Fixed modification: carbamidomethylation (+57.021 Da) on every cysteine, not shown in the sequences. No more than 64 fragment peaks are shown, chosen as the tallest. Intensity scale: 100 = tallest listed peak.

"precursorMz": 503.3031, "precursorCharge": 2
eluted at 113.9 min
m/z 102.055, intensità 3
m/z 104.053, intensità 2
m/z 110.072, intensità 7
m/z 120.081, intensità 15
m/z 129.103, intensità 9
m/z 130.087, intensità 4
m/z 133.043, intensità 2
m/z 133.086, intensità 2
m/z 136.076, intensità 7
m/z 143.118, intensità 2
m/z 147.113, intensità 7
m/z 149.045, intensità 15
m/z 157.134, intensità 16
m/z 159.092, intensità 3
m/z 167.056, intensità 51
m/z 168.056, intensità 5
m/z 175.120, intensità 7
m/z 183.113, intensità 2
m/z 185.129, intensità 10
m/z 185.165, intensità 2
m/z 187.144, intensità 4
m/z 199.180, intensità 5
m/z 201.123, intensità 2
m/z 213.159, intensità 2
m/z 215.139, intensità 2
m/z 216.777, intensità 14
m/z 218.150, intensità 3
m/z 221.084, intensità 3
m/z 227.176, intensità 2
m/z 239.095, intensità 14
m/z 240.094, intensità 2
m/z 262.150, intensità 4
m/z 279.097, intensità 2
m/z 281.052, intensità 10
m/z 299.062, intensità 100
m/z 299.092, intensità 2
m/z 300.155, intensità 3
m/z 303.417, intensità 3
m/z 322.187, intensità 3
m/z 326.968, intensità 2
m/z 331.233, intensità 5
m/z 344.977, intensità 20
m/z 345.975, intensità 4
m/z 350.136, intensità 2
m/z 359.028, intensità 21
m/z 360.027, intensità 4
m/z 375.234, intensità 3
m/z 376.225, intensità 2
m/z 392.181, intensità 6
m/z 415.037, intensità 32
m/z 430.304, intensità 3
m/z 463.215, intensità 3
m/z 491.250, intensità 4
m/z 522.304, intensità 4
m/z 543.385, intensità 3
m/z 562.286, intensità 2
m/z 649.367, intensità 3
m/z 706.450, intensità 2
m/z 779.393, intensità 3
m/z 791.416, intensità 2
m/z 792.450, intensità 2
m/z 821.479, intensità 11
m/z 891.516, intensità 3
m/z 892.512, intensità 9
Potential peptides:
1) LADYLVLAK (confidence 99%)
Formula: C48H80N10O13
Monoisotopic mass: 1004.5906 Da
Backbone bonds with an ion: 8 of 8
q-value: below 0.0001
Organism: Homo sapiens
Precursor neutral mass: 1004.592 Da
Order taken from the database: none
Identified fragments: 157.134 [a2], 821.479 [y7], 185.129 [b2], 129.103 [y1-H2O], 892.512 [y8], 147.113 [y1], 136.076 [imm. Y], 331.233 [y3], 130.087 [y1-NH3], 430.304 [y4], 218.150 [y2], 300.155 [b3], 463.215 [b4], 543.385 [y5], 201.123 [y2-NH3], 706.450 [y6]

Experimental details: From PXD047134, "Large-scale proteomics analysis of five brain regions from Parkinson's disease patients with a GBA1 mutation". The sample was taken from Homo sapiens. The sample: material: brain tissue; clinical group: idiopathic Parkinson's disease. Proteins were subjected to digestion with trypsin. How were the spectra acquired? On Q Exactive HF, using HCD.